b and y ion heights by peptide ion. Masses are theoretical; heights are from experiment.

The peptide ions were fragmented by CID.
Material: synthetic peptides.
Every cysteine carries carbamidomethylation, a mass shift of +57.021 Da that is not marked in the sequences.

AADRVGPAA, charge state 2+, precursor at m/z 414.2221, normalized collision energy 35
143.081	5	b2
161.092	2	y2
258.145	27	y3
285.672	1	y6++
315.166	18	y4
334.180	15	b7++
343.185	3	y7++
369.698	100	b8++
378.704	9	y8++
513.278	23	b5
570.336	29	y6
667.352	5	b7
685.363	24	y7
738.389	7	b8
756.400	1	y8

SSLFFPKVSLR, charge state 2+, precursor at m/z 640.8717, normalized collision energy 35
288.155	6	b3
301.703	1	y5++
350.229	7	y6++
375.235	5	y3
423.763	12	y7++
435.224	7	b4
474.303	6	y4
497.274	19	b9++
553.816	27	b10++
582.292	4	b5
597.356	6	y10++
602.398	4	y5
699.451	100	y6
846.520	43	y7
906.508	3	b8
993.540	17	b9
1106.625	2	b10

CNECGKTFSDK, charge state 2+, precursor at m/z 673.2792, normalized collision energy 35
262.140	18	y2
275.081	35	b2
349.172	47	y3
404.123	53	b3
471.721	12	y8++
496.240	53	y4
499.197	12	b8++
536.242	18	y9++
564.154	29	b4
593.264	41	y10++
597.288	100	y5
600.226	29	b10++
621.176	12	b5
725.383	24	y6
749.271	24	b6
782.404	65	y7
850.318	18	b7
942.435	94	y8
997.387	24	b8
1071.478	53	y9
1084.419	12	b9
1199.446	88	b10

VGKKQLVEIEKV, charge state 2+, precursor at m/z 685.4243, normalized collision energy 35
246.181	6	y2
285.192	6	b3
358.713	1	y6++
375.224	3	y3
377.253	3	b7++
413.287	5	b4
441.774	5	b8++
479.284	3	y8++
488.308	8	y4
541.346	8	b5
543.332	8	y9++
562.837	18	b10++
607.379	17	y10++
617.350	23	y5
626.885	100	b11++
635.890	48	y11++
654.430	21	b6
716.419	5	y6
753.498	18	b7
829.503	4	y7
882.541	9	b8
957.562	10	y8
995.625	17	b9
1085.656	12	y9
1124.667	27	b10
1252.762	1	b11

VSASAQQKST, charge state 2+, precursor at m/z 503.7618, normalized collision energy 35
187.108	15	b2
207.098	23	y2
258.145	31	b3
335.193	23	y3
400.717	31	b8++
416.214	38	b5
444.233	100	b9++
454.228	15	y9++
463.251	38	y4
544.273	15	b6
591.310	31	y5
672.331	23	b7
749.379	15	y7
800.426	31	b8
820.416	31	y8
887.458	31	b9

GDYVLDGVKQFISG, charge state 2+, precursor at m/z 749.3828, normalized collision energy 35
276.155	3	y3
336.119	4	b3
389.727	3	y7++
423.224	2	y4
435.187	8	b4
475.751	1	y9++
532.293	2	y10++
538.275	6	b10++
548.271	14	b5
551.282	5	y5
581.827	2	y11++
611.809	100	b11++
663.298	15	b6
668.351	88	b12++
679.377	40	y6
711.867	36	b13++
720.320	8	b7
778.446	4	y7
819.388	42	b8
835.467	15	y8
947.483	5	b9
950.494	16	y9
1063.578	11	y10
1075.542	15	b10
1162.647	1	y11
1222.610	39	b11
1335.694	18	b12

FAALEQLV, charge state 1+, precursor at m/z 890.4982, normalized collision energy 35
488.271	3	y4
532.277	5	b5
601.356	1	y5
660.335	16	b6
672.393	5	y6
773.419	100	b7

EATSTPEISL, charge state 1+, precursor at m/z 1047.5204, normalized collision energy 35
332.218	1	y3
490.214	3	b5
558.313	100	y5
659.361	8	y6
716.310	5	b7
746.393	4	y7
829.394	34	b8
847.441	7	y8
916.426	13	b9

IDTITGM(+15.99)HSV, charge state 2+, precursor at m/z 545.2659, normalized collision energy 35
205.118	4	y2
229.118	22	b2
324.145	6	y6++
330.166	21	b3
342.177	15	y3
380.687	2	y7++
431.210	22	y8++
443.250	20	b4
486.726	48	b9++
488.724	7	y9++
489.213	7	y4
601.319	2	b6
647.282	100	y6
748.355	4	b7
760.366	19	y7
861.413	38	y8
885.413	2	b8
972.445	17	b9
976.440	6	y9

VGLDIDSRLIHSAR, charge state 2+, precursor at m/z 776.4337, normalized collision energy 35
333.188	3	y3
385.208	4	b4
426.762	1	y7++
470.247	100	y4
498.292	1	b5
527.791	4	y9++
583.331	5	y5
584.333	47	y10++
610.343	2	b11++
613.319	5	b6
641.847	4	y11++
653.859	4	b12++
689.378	4	b13++
696.415	10	y6
698.389	5	y12++
726.900	4	y13++
856.452	5	b8
939.548	6	y8
969.536	2	b9
1054.575	2	y9
1082.620	9	b10
1219.679	3	b11
1306.711	1	b12
1377.749	6	b13
1395.770	4	y12

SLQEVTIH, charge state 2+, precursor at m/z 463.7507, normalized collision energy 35
156.077	4	y1
201.123	21	b2
269.161	7	y2
329.182	10	b3
363.693	100	y6++
370.208	30	y3
420.235	4	y7++
458.225	2	b4
469.277	6	y4
557.293	15	b5
598.320	40	y5
658.341	3	b6
726.378	61	y6

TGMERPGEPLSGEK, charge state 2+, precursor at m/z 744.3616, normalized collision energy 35
276.155	2	y2
290.117	1	b3
333.177	7	y3
419.159	3	b4
420.209	19	y4
478.219	1	b9++
533.293	3	y5
534.761	2	b10++
535.285	13	y10++
575.261	34	b5
578.277	2	b11++
599.807	4	y11++
606.788	3	b12++
630.346	77	y6
665.327	10	y12++
671.309	6	b13++
672.313	1	b6
693.838	5	y13++
729.335	6	b7
759.388	1	y7
816.410	2	y8
858.377	100	b8
913.463	46	y9
955.430	2	b9
1068.514	32	b10
1069.564	18	y10
1155.546	14	b11
1198.606	3	y11
1212.568	11	b12
1341.610	31	b13